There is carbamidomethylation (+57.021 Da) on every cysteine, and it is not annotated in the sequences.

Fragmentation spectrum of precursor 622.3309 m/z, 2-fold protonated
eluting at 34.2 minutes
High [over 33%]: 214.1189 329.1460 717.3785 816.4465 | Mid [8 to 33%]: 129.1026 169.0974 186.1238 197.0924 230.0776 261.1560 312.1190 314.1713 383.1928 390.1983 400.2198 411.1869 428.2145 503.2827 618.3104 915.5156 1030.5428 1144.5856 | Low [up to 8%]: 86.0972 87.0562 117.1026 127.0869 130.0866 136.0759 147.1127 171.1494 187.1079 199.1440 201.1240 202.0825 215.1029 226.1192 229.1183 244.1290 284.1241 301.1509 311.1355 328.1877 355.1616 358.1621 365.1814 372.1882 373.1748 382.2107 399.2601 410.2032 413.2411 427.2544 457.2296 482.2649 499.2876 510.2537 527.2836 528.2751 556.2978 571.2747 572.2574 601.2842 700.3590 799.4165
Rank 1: VNDVVVDLENK, very strong, 99%
Modifications: none; Theoretical neutral mass: 1242.6456 Da; Error: +1.3 ppm; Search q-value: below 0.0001; Organism: Photorhabdus laumondii; Order not fixed by the main ion series: none
Assigned peaks: 86.0972 -> immonium L/I, 87.0562 -> immonium N, 129.1026 -> y1-H2O+, 130.0866 -> y1-NH3+, 147.1127 -> y1+, 171.1494 -> internal VV-CO, 186.1238 -> a2+, 187.1079 -> internal DV-CO, 197.0924 -> b2-NH3+, 199.1440 -> internal VV, 201.1240 -> internal DL-CO, 202.0825 -> internal ND-CO, 214.1189 -> b2+, 215.1029 -> internal DV, 229.1183 -> internal DL, 230.0776 -> internal ND, 244.1290 -> y2-NH3+, 261.1560 -> y2+, 301.1509 -> a3+, 311.1355 -> b3-H2O+, 312.1190 -> b3-NH3+, 314.1713 -> internal DVV, 328.1877 -> internal VDL, 329.1460 -> b3+, 358.1621 -> internal DLE, 372.1882 -> y3-H2O+, 373.1748 -> y3-NH3+, 390.1983 -> y3+, 400.2198 -> a4+, 410.2032 -> b4-H2O+, 411.1869 -> b4-NH3+, 413.2411 -> internal DVVV, 427.2544 -> internal VVDL, 428.2145 -> b4+, 457.2296 -> internal VDLE, 499.2876 -> a5+, 503.2827 -> y4+, 510.2537 -> b5-NH3+, 527.2836 -> b5+, 601.2842 -> y5-NH3+, 618.3104 -> y5+, 700.3590 -> y6-NH3+, 717.3785 -> y6+, 799.4165 -> y7-NH3+, 816.4465 -> y7+, 915.5156 -> y8+, 1030.5428 -> y9+, 1144.5856 -> y10+

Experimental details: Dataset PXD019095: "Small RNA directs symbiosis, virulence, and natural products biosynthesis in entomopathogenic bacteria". The biological source of the sample is Photorhabdus laumondii. The digest was prepared with trypsin. Note that the instrument was Q Exactive.